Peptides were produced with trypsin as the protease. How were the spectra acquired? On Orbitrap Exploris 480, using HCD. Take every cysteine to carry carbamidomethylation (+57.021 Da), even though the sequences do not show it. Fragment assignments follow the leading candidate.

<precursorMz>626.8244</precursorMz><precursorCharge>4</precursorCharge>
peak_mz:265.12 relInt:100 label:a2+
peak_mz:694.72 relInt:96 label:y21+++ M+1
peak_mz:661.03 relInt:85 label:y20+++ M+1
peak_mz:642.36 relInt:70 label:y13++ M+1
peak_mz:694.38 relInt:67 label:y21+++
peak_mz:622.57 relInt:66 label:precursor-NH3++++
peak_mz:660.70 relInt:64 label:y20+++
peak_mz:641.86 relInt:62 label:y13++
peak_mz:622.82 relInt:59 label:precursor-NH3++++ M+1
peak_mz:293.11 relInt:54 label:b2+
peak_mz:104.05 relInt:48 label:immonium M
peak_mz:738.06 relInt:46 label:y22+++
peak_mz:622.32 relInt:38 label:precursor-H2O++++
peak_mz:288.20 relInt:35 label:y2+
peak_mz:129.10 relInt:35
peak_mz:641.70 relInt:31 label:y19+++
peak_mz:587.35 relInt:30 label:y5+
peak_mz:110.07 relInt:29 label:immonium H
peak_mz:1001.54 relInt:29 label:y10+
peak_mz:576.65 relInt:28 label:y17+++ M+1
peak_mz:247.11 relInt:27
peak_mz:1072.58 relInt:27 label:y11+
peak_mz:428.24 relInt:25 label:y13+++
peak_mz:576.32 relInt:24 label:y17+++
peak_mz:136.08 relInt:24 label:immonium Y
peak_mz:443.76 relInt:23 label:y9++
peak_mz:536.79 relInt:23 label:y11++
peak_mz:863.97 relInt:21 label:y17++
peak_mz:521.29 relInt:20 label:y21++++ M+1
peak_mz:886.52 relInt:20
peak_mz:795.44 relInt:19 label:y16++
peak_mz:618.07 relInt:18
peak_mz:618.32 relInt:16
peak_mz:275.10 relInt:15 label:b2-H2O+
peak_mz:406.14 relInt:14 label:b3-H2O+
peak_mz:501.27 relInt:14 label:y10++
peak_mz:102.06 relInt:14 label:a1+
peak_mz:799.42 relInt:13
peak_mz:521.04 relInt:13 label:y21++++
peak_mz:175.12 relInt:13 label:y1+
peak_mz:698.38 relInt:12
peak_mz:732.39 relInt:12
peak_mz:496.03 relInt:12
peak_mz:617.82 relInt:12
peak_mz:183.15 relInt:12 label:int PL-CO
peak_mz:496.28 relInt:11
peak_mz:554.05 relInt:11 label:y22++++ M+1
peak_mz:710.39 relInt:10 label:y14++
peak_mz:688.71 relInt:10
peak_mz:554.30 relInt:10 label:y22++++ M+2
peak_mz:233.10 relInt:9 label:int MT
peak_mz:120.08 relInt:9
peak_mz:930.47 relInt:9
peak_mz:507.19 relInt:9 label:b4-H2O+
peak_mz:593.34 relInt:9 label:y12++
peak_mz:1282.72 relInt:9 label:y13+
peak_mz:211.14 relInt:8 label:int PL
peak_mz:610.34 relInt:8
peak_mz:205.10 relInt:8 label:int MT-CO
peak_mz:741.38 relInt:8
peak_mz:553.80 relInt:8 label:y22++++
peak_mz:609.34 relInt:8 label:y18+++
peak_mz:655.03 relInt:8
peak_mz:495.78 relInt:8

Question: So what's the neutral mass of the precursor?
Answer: 2503.268 Da; that is (m/z − 1.00728) times 4.

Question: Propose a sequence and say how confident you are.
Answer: {"EYMTGPVHGIHPLAN(+0.98)GGGKGLELR": 0.99}